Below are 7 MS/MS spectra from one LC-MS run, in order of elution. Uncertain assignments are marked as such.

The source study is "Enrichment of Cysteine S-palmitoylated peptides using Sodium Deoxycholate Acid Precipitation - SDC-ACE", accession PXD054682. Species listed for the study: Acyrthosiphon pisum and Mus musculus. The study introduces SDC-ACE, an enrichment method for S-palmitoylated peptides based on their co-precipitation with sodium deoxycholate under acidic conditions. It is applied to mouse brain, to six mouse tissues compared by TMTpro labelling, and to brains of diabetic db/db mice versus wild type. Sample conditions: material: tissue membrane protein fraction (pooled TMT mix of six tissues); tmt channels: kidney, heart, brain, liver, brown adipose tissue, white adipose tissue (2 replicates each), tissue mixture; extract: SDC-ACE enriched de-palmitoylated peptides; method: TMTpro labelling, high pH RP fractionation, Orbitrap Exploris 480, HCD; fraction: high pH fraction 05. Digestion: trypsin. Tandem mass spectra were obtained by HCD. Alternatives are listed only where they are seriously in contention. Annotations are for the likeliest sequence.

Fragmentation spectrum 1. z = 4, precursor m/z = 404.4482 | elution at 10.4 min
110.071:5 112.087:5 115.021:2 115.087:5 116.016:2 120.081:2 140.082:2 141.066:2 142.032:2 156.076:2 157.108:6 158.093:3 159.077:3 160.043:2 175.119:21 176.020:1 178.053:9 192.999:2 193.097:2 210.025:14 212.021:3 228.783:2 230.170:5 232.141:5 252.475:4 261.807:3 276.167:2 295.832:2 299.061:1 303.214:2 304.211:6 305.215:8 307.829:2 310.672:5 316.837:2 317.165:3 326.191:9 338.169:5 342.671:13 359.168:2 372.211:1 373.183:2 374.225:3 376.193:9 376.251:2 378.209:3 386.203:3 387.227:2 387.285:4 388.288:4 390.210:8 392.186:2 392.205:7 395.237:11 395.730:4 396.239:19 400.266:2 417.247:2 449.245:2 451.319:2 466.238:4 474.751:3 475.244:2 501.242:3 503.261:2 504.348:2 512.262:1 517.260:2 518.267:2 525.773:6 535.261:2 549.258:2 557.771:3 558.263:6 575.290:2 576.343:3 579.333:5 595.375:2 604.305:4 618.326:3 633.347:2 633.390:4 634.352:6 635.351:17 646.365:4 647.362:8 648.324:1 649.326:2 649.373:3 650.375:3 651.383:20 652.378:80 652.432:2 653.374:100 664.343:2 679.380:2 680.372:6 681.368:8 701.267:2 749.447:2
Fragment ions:
* 175.119 = y1
* 342.671 = b5++
* 390.210 = y3
* 392.205 = b6++
* 558.263 = y5-NH3
* 157.108 = y1-H2O
* 110.071 = H immonium
* 112.087 = R-NH3 immonium
* 261.807 = b6+++
* 501.242 = y4-NH3
* 158.093 = y1-NH3
* 549.258 = b9++
* 276.167 = y2
* 373.183 = y3-NH3
* 228.783 = b5+++
* 575.290 = y5
* 518.267 = y4
Leading candidate: M[Oxidation]RSHRVPC[Carbamidomethyl]GQNTR - 0.85
Bond coverage: 7 of 12
From protein: Titin (Ttn, A2ASS6)
Position in protein: 34169-34181
Measured neutral mass: 1613.764 Da

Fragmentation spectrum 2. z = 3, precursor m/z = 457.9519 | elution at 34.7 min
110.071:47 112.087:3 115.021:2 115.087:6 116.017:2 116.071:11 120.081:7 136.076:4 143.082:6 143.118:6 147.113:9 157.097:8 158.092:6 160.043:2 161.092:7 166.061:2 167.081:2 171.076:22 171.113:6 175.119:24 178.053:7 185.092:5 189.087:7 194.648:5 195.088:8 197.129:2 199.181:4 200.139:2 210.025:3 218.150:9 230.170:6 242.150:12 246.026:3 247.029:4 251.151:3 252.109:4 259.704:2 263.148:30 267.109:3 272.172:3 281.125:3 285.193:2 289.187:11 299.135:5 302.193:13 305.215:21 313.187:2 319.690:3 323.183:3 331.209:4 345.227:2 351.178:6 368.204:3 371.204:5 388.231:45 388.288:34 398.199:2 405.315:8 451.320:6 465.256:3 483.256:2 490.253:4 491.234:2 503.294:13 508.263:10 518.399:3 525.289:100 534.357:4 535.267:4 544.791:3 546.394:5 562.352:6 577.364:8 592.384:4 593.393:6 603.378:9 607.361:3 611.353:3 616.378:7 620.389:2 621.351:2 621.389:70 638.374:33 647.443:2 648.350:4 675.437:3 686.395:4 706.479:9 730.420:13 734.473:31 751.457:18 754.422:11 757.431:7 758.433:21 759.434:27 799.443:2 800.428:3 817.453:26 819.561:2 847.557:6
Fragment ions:
* 525.289 = y5
* 621.389 = b3
* 110.071 = H immonium
* 388.231 = y4
* 638.374 = y6
* 734.473 = b4
* 263.148 = y5++
* 175.119 = y1
* 171.076 = b2-H2O
* 305.215 = tag ion
* 751.457 = y7
* 302.193 = b3-H2O++
* 508.263 = y5-NH3
* 706.479 = a4
* 603.378 = b3-H2O
* 157.097 = int(GV)
* 195.088 = int(HG)
* 161.092 = a2
* 189.087 = b2
* 351.178 = int(HGGV)
* 593.393 = a3
* 847.557 = b5
* 158.092 = y1-NH3
* 371.204 = y4-NH3
* 546.394 = int(K[TMTpro]L)
* 592.384 = y8++
* 331.209 = y3
* 534.357 = int(TK[TMTpro])
* 252.109 = int(HGG)
* 251.151 = int(IH)
* 112.087 = R-NH3 immonium
* 319.690 = y6++
* 518.399 = int(K[TMTpro]L-CO)
* 647.443 = int(TK[TMTpro]L)
* 621.351 = y6-NH3
* 819.561 = a5
Leading candidate: STK[TMTpro]LIHGGVR - 0.99
Bond coverage: 7 of 9
Measured neutral mass: 1370.834 Da

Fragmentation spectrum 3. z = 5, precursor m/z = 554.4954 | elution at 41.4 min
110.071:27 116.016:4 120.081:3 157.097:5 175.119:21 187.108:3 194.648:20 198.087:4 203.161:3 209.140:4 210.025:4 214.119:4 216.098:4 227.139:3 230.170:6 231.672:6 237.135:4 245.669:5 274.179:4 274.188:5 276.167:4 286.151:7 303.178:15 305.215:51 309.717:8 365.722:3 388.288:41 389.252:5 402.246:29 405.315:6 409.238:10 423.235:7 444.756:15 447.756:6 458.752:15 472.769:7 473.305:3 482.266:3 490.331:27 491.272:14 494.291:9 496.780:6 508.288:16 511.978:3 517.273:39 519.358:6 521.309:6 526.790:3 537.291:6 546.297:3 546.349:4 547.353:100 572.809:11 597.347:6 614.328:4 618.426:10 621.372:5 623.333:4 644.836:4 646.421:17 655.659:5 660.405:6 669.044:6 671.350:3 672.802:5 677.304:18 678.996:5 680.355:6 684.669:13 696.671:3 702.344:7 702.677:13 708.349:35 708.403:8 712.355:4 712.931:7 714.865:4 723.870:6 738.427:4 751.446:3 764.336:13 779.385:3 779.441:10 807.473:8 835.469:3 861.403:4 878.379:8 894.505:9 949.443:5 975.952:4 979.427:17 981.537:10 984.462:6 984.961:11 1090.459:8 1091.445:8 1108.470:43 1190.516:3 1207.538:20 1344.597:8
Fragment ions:
* 547.353 = b3
* 305.215 = tag ion
* 1108.470 = y9
* 517.273 = y4
* 708.349 = y16+++
* 402.246 = y3
* 110.071 = H immonium
* 490.331 = b2
* 175.119 = y1
* 1207.538 = y10
* 677.304 = y5
* 646.421 = b4
* 979.427 = y8
* 303.178 = y2
* 764.336 = y6
* 684.669 = y15+++
* 618.426 = a4
* 878.379 = y7
* 1344.597 = y11
* 708.403 = int(SGMK[TMTpro])
* 1091.445 = y9-NH3
* 1090.459 = y9-H2O
* 286.151 = y2-NH3
* 712.931 = b9++
* 519.358 = a3
* 405.315 = a1
* 597.347 = b12+++
* 669.044 = b14+++
* 521.309 = b10+++
* 496.780 = b8++
* 621.372 = int(GMK[TMTpro])
* 655.659 = y14+++
* 157.097 = int(GV)
* 245.669 = b2++
* 672.802 = y11++
* 214.119 = int(GGV)
* 237.135 = int(HV)
* 216.098 = int(TN)
* 274.179 = b3++
* 198.087 = int(TN-H2O)
* 209.140 = int(HV-CO)
* 1190.516 = y10-NH3
* 779.385 = y19+++
* 473.305 = b2-NH3
Leading candidate: K[TMTpro]GGVASGMK[TMTpro]HVETNSC[Carbamidomethyl]DVQR - 0.80 or [TMTpro]-KGGVASGMK[TMTpro]HVETNSC[Carbamidomethyl]DVQR - 0.20
The fragments leave the site open.
From protein: Villin-1 (Vil1, Q62468)
Position in protein: 119-138
Measured neutral mass: 2767.441 Da

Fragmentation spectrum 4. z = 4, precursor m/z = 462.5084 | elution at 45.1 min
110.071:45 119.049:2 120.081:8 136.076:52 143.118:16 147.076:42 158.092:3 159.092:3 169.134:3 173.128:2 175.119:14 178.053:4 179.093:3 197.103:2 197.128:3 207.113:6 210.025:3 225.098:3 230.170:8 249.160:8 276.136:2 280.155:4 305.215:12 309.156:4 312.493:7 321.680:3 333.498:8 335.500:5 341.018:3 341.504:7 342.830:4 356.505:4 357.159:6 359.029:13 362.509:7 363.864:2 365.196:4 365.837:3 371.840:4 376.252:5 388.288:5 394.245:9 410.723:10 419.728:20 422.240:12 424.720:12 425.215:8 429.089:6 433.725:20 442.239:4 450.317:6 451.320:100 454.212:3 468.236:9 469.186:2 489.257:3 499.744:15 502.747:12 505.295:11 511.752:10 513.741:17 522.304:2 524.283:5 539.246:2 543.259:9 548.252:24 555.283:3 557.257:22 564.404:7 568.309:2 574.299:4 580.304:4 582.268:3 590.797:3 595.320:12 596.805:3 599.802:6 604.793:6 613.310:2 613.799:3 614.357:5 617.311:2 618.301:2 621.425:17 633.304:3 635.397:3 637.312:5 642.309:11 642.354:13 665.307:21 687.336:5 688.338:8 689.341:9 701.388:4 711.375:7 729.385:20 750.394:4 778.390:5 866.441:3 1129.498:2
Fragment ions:
* 451.320 = y1
* 110.071 = H immonium
* 548.252 = b7-H2O++
* 557.257 = b7++
* 433.725 = b5++
* 729.385 = b4
* 621.425 = y3
* 513.741 = b6++
* 642.354 = b3
* 424.720 = b5-H2O++
* 305.215 = tag ion
* 505.295 = b2
* 642.309 = b9++
* 564.404 = y2
* 711.375 = b4-H2O
* 604.793 = b8-H2O++
* 376.252 = b1
* 614.357 = a3
* 701.388 = a4
* 371.840 = b7+++
* 365.196 = b4++
* 342.830 = b6+++
* 866.441 = b5
* 321.680 = b3++
* 613.799 = b8++
* 225.098 = int(HS)
* 633.304 = b9-H2O++
* 197.103 = int(HS-CO)
Leading candidate: [TMTpro]-AEHSHC[Carbamidomethyl]SLGIK[TMTpro] - 0.99
Bond coverage: 10 of 10
From protein: Acyl-coenzyme A synthetase ACSM2, mitochondrial (Acsm2, Q8K0L3)
Position in protein: 231-241
Measured neutral mass: 1846.004 Da

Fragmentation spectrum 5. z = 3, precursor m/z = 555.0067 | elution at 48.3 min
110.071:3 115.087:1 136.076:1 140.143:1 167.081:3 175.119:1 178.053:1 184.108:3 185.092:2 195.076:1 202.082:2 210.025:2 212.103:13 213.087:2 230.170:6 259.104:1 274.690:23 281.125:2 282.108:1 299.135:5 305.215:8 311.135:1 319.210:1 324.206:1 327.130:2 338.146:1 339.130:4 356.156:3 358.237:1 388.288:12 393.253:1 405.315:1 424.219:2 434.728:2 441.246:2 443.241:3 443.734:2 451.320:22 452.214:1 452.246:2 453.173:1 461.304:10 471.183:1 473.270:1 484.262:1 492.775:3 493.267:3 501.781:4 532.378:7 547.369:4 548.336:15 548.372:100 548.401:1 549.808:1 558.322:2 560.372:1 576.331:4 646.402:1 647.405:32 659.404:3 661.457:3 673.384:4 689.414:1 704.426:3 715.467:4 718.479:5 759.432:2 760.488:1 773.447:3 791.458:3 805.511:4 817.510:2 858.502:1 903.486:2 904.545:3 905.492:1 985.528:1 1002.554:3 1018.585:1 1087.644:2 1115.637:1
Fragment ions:
* 548.372 = y2
* 647.405 = b3
* 274.690 = y2++
* 451.320 = y1
* 548.336 = int(K[TMTpro]D)
* 212.103 = int(PN)
* 305.215 = tag ion
* 532.378 = b2
* 718.479 = y4
* 299.135 = int(PNS)
* 805.511 = y5
* 501.781 = b7++
* 356.156 = int(PNSG)
* 493.267 = b7-NH3++
* 184.108 = int(PN-CO)
* 1002.554 = b7
* 492.775 = b7-H2O++
* 661.457 = y3
* 202.082 = int(NS)
* 281.125 = int(PNS-H2O)
* 558.322 = b8++
* 327.130 = int(DPN)
* 1087.644 = a8
* 185.092 = int(DP-CO)
* 213.087 = int(DP)
* 759.432 = int(K[TMTpro]DPN)
* 1115.637 = b8
* 858.502 = b5
* 259.104 = int(NSG)
* 549.808 = b8-NH3++
* 985.528 = b7-NH3
* 473.270 = b6++
* 324.206 = b3++
Leading candidate: VK[TMTpro]DPNSGLPK[TMTpro] - 0.99
Bond coverage: 7 of 9
From protein: Drebrin-like protein (Dbnl, Q62418)
Position in protein: 69-78
Measured neutral mass: 1661.998 Da

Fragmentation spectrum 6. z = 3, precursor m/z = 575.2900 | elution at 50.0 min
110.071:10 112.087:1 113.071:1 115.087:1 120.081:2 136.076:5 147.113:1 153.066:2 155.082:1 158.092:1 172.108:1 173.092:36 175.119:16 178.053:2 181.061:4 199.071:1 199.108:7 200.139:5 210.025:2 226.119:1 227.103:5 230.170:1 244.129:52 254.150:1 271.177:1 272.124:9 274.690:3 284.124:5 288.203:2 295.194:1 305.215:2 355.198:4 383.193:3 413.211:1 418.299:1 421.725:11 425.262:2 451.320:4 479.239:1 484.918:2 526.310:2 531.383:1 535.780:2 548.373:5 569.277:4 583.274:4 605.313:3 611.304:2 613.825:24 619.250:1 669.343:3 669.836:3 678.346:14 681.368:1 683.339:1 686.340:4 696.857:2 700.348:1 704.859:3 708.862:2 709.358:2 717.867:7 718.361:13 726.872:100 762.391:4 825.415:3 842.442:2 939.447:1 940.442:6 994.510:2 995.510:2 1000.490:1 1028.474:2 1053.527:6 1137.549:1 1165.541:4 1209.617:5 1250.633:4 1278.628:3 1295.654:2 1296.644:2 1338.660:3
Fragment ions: no assignments
Leading candidate: no peptide assigned
Measured neutral mass: 1722.848 Da

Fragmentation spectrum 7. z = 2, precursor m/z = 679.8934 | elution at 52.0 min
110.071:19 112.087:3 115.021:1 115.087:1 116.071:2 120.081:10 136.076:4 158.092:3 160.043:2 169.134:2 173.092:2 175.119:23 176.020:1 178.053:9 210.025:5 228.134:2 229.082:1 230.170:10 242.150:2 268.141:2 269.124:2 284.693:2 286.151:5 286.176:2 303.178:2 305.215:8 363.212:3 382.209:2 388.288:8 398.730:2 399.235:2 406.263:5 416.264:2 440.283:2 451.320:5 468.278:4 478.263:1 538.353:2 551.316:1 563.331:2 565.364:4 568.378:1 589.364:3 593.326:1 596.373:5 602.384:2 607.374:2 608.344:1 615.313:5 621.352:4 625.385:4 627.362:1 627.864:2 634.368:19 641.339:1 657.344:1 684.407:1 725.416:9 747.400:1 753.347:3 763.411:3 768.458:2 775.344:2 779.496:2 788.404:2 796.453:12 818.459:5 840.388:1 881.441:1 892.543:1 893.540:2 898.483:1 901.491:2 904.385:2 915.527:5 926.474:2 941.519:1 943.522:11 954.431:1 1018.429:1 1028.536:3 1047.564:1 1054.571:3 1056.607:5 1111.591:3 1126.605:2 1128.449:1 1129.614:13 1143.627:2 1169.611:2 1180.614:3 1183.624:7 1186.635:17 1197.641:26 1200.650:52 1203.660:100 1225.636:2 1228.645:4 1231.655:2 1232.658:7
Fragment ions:
* 175.119 = y1
* 634.368 = y5
* 796.453 = b4
* 943.522 = b5
* 120.081 = F immonium
* 725.416 = b3
* 305.215 = tag ion
* 596.373 = b2
* 1056.607 = b6
* 915.527 = a5
* 286.151 = y2-NH3
* 136.076 = Y immonium
* 158.092 = y1-NH3
* 112.087 = R-NH3 immonium
* 763.411 = y6
* 303.178 = y2
* 399.235 = y3-NH3
* 563.331 = y4
* 926.474 = y7
* 382.209 = y6++
* 416.264 = y3
* 398.730 = b4++
* 768.458 = a4
* 568.378 = a2
Leading candidate: K[TMTpro]YEAFLQR - 0.95
Bond coverage: 7 of 7
From protein: Unconventional myosin-Ic (Myo1c, Q9WTI7)
Position in protein: 667-674
Measured neutral mass: 1357.772 Da